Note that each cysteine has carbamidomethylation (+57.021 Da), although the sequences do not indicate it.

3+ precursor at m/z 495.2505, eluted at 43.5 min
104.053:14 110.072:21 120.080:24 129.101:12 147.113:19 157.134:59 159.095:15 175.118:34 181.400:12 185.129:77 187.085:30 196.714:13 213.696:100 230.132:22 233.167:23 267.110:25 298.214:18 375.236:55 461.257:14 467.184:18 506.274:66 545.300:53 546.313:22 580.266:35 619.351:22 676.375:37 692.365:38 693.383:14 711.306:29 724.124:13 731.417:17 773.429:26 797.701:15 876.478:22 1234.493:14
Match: IAEHEMPGLMSLR (99%)
Bond coverage: 8 of 12
Organism: Mycobacterium tuberculosis
Stretches of unproven order: I1-A2, E3-E5, S11-L12
Explained peaks: y1 (175.118) | y3 (375.236) | y4 (506.274) | y5 (619.351) | y6 (676.375) | y7 (773.429) | b2 (185.129) | b5 (580.266) | b6 (711.306) | a2 (157.134) | AEHE internal (467.184) | immonium M (104.053) | immonium H (110.072)

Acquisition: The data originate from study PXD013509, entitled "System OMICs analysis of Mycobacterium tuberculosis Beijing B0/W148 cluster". The sample was prepared from Mycobacterium tuberculosis. The proteins were cleaved with trypsin. Spectra were acquired on Q Exactive.